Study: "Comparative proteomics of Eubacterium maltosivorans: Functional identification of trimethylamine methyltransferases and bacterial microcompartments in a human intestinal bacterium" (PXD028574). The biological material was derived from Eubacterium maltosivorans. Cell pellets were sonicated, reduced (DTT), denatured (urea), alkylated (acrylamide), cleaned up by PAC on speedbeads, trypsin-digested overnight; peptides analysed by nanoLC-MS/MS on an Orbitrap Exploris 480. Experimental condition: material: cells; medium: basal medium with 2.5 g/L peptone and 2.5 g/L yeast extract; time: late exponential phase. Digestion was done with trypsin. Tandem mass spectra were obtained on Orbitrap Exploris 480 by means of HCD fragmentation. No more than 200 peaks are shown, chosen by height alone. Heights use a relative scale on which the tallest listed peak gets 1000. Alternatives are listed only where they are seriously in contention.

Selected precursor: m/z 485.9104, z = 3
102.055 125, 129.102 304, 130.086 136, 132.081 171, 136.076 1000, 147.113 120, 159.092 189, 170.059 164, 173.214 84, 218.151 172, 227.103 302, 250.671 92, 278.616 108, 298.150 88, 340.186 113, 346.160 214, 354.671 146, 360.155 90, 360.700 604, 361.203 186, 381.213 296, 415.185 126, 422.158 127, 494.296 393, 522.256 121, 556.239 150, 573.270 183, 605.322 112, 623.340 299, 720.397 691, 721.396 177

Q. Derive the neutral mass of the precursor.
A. Result 1454.709 Da; calc: (m/z − 1.00728) × 3.

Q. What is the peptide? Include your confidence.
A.
  WKEEYPELYAK - 0.99

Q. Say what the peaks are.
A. immonium Y 136.076 | y6 720.397 | y6++ 360.700 | y4 494.296 | y1-H2O 129.102 | PE internal 227.103 | y5 623.340 | y3 381.213 | immonium W 159.092 | y6++ isotope 361.203 | b4 573.270 | y6 isotope 721.396 | y2 218.151 | b4-NH3 556.239 | y1-NH3 130.086 | EEY internal 422.158 | immonium E 102.055 | y1 147.113 | PEL internal 340.186 | y5-H2O 605.322 | b5-NH3++ 360.155 | b2-NH3 298.150

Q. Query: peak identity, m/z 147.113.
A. The ion at m/z 147.113 is y1, corresponding to the last residue (K), charge 1+.

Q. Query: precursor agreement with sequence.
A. Against the calculated m/z of 485.9100, the error is +0.8 ppm.